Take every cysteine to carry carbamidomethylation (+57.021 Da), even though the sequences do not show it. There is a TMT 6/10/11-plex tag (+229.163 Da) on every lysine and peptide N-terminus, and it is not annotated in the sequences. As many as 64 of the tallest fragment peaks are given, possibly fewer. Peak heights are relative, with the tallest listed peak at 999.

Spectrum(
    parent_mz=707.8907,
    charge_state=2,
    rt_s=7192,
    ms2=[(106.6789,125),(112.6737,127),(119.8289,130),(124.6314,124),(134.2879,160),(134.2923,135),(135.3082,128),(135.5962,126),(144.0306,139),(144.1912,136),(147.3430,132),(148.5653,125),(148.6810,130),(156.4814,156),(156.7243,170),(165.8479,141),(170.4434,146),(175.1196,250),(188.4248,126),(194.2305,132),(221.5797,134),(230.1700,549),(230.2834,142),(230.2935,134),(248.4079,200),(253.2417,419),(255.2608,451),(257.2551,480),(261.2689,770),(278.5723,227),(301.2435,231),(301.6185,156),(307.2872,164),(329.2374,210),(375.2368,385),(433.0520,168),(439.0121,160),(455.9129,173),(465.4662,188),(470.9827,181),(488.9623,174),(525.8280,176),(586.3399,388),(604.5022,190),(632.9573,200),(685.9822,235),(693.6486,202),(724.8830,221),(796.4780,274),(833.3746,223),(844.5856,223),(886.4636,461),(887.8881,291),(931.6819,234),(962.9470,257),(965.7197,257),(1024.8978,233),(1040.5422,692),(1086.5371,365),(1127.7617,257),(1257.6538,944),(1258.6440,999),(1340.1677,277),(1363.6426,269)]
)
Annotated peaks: y1 at 175.1196, cleaved tag at 230.1700, a1 at 301.2435, b1 at 329.2374, y3 at 375.2368, b4 at 586.3399, b6 at 796.4780, y8 at 886.4636, b8 at 1040.5422, y10 at 1086.5371
Peptide candidates:
  VAEGPLEDLSR - high
Modifications: only the fixed ones
Elemental formula: C58[13C]4H104N15[15N]O21
Theoretical neutral mass: 1413.7666 Da
Precursor error: +0.1 ppm
Matched intensity: 23%
Backbone bonds with an ion: 6 of 10
Organism: Mytilus galloprovincialis
Neutral mass: 1413.767 Da
Order not fixed by the main ion series: A2-E3, P5-L6, E7-D8, L9-S10

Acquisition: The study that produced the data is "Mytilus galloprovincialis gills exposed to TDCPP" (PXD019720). Source species: Mytilus galloprovincialis. Sample conditions: run type: fraction series; material: gills; mixed conditions: control, solvent control (acetone) and TDCPP 10 µg/L at 7 and 28 days; extract: high pH reversed-phase peptide fraction; fraction: fraction 1. The protease used was trypsin. Instrument of acquisition: LTQ Orbitrap Elite.